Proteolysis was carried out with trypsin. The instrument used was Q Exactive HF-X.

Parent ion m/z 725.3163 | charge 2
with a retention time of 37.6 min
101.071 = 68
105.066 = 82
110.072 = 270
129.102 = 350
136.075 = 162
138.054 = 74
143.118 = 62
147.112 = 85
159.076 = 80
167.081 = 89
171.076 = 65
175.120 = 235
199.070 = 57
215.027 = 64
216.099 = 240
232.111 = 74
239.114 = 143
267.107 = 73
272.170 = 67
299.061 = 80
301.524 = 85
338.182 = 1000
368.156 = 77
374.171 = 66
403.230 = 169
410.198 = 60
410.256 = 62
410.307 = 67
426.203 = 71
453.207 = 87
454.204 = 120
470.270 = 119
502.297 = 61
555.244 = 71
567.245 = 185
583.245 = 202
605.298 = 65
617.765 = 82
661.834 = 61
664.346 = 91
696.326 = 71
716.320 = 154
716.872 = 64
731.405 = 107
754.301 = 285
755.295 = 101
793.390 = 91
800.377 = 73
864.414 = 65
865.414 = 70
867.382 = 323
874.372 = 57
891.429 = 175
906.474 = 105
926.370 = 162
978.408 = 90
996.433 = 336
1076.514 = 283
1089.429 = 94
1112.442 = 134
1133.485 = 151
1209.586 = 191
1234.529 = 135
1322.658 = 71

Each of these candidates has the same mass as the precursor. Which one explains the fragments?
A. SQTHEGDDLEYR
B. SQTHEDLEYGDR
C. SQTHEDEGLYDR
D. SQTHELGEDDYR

The answer is SQTHELGEDDYR, option D.

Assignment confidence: 99%
Ion assignments:
imm(Q): 101.071
imm(H): 110.072
imm(Y): 136.075
y1: 175.120
b2-NH3: 199.070
b2: 216.099
int. TH: 239.114
int. HE: 267.107
y2: 338.182
int. THE: 368.156
y3: 453.207
b4: 454.204
y9++: 567.245
b5: 583.245
y10++: 617.765
b6: 696.326
parent-H2O++: 716.320
y6: 754.301
y7: 867.382
y8-H2O: 978.408
y8: 996.433
b10: 1112.442
y9: 1133.485
y10: 1234.529